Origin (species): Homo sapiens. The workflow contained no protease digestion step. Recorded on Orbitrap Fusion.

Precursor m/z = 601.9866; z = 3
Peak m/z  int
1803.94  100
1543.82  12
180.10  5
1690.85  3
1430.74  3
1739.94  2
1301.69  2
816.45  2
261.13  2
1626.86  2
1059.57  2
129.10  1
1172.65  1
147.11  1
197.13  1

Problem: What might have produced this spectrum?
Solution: LM[+15.9949]LEELDKAQEDILK (very high)

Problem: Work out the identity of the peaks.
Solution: 147.11 = y1, 816.45 = y7, 1059.57 = y9, 1172.65 = y10, 1301.69 = y11, 1430.74 = y12, 1543.82 = y13, 1690.85 = y14, 261.13 = b2, 129.10 = y1-H2O, 1626.86 = y14-CH4SO, 197.13 = b2-CH4SO, 1803.94 = prec